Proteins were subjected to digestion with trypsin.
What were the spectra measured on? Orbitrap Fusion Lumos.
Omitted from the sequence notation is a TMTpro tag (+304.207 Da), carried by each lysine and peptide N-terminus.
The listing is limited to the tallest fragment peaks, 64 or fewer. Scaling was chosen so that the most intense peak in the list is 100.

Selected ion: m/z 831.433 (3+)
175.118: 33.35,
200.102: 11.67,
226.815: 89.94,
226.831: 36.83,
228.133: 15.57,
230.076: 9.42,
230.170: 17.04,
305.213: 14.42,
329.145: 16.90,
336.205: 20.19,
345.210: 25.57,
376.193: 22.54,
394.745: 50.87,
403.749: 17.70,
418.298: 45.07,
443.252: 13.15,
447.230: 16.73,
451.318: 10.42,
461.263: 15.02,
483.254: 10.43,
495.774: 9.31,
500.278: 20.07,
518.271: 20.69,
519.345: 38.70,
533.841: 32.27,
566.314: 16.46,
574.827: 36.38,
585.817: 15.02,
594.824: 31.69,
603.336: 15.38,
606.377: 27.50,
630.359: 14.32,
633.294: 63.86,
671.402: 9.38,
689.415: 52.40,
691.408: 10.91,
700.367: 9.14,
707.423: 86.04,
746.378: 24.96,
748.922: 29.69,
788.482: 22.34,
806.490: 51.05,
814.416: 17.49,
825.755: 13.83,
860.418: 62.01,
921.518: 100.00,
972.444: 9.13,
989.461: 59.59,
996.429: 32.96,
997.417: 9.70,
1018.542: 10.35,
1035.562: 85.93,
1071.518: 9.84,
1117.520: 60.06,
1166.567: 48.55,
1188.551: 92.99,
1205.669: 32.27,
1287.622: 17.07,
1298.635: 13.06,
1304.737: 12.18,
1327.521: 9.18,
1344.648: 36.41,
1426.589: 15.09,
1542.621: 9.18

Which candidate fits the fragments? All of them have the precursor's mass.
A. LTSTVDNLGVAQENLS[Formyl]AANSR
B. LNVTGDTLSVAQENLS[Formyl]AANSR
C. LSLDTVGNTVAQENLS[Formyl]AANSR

A
The matched b and y ions number 21 for A, 14 for B and 14 for C.

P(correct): 90%
Peak assignments: 175.12: y(1); 200.10: int AQ; 228.13: int NL; 230.08: int DN; 305.21: whole tag; 329.15: int VDN; 376.19: y(3); 418.30: b(1); 447.23: y(4); 518.27: y(5); 519.35: b(2); 606.38: b(3); 633.29: y(6); 689.42: b(4)-H2O; 707.42: b(4); 746.38: y(7); 788.48: b(5)-H2O; 806.49: b(5); 825.76: precursor-NH3+++; 860.42: y(8); 921.52: b(6); 972.44: y(9)-NH3; 989.46: y(9); 1018.54: b(7)-NH3; 1035.56: b(7); 1117.52: y(10); 1188.55: y(11); 1205.67: b(9); 1287.62: y(12); 1304.74: b(10); 1344.65: y(13)